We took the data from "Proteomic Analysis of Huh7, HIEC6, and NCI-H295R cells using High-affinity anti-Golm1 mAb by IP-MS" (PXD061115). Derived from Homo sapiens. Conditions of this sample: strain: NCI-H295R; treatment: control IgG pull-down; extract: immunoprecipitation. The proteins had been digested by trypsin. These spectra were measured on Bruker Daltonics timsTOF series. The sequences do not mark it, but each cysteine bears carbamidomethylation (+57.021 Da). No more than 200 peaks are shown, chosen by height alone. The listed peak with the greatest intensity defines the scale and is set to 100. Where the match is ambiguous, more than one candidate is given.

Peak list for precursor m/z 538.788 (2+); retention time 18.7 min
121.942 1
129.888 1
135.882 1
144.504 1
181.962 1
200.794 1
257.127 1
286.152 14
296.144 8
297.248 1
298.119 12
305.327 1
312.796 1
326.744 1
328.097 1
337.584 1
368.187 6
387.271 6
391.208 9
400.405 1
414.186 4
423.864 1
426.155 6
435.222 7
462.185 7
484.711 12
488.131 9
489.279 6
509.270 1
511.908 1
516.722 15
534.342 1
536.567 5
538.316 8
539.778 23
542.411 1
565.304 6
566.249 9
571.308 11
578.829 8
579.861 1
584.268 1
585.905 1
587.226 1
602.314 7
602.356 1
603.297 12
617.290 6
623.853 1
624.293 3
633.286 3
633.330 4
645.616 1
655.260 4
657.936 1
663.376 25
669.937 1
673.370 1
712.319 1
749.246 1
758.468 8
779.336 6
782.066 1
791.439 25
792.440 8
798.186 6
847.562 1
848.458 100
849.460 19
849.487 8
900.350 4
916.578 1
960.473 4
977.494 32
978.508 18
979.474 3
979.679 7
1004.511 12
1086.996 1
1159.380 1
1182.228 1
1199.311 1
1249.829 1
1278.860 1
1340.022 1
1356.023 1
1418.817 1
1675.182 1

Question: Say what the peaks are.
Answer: y7 (848.458), y8 (977.494), y5 (663.376), y6 (791.439), y7 iso1 (849.460), y6 iso1 (792.440), y3 (387.271), y8-NH3 (960.473), y4 (534.342)

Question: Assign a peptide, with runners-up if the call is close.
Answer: VEGQEFIVR
Confidence in the match: 0.99

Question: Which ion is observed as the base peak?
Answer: The ion at m/z 848.458 is y7, corresponding to the last 7 residues (GQEFIVR), charge 1+.

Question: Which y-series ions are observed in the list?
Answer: y3, y4, y5, y6, y7 and y8.

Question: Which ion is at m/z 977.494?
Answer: m/z 977.494 corresponds to y8, i.e. the last 8 residues (EGQEFIVR), charge 1+.

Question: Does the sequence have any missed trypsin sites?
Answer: Zero.